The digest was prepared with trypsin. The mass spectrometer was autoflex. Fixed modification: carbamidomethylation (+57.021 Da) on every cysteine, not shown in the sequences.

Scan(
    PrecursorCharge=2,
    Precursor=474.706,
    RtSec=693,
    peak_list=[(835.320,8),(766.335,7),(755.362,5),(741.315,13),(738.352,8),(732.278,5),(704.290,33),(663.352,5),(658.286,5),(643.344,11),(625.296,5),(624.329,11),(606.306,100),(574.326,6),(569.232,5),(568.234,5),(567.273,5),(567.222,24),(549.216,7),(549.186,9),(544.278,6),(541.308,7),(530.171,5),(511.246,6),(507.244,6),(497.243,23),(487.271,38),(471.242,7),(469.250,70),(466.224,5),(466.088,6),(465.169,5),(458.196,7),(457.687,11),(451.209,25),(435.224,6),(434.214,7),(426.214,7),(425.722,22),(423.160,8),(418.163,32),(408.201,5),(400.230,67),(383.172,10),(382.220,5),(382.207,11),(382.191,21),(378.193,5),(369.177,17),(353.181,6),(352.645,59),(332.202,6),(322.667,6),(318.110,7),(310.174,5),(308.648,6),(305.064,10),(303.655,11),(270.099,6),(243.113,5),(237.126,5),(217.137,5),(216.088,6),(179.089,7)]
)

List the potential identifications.
LMHS(+79.97)PAGR
P(correct): 99%

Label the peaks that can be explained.
217.137 a2 | 303.655 y6-H3PO4++ | 305.064 int(HS(+79.97)) | 352.645 y6++ | 369.177 y7-H3PO4++ | 382.191 b3 | 382.220 y4-H2O | 400.230 y4 | 418.163 y7++ | 425.722 p-H3PO4++ | 451.209 b4-H3PO4 | 469.250 y5-H3PO4 | 549.186 b4 | 549.216 y5-H2O | 567.222 y5 | 606.306 y6-H3PO4 | 704.290 y6 | 835.320 y7